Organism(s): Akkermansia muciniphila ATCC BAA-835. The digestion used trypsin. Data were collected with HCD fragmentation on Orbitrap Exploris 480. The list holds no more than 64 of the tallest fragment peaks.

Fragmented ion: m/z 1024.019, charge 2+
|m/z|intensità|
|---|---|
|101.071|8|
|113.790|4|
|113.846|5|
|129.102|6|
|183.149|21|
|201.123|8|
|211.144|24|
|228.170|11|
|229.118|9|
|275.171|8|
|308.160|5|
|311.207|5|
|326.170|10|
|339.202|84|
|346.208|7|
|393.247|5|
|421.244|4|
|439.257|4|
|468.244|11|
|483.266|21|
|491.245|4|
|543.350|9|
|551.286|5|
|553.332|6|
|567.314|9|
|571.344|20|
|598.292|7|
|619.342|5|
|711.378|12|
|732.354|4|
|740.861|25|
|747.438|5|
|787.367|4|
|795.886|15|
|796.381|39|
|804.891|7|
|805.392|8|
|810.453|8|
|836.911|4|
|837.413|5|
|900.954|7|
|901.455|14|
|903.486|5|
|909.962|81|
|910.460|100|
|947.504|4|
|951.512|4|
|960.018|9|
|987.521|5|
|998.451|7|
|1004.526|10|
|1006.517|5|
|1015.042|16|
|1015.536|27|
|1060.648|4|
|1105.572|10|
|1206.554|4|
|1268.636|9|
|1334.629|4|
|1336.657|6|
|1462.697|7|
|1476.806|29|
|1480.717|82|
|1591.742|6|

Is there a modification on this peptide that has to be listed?
No, none.

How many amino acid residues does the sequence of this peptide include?
19 residues in total.

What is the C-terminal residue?
Lysine (K)

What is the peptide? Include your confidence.
* EVPIQPDYTGHVLDHAGAK (firm, 99%)

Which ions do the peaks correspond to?
275.17	y3+
346.21	y4+
483.27	y5+
598.29	y6+
711.38	y7+
810.45	y8+
947.50	y9+
1004.53	y10+
1105.57	y11+
1268.64	y12+
1480.72	y14+
740.86	y14++
804.89	y15++
909.96	y17++
229.12	b2+
326.17	b3+
439.26	b4+
567.31	b5+
1336.66	b12+
129.10	y1-H2O+
1462.70	y14-H2O+
732.35	y14-NH3++
1591.74	y15-NH3+
795.89	y15-H2O++
796.38	y15-NH3++
900.95	y17-H2O++
308.16	b3-H2O+
421.24	b4-H2O+
201.12	a2+
183.15	PI-CO internal
211.14	PI internal
339.20	PIQ internal
551.29	PIQPD internal
101.07	immonium Q
805.39	y15++ iso1
901.46	y17-H2O++ iso1
910.46	y17++ iso1

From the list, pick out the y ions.
y3, y4, y5, y6, y7, y8, y9, y10, y11, y12, y14, y15 and y17.

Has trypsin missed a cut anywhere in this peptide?
It has none.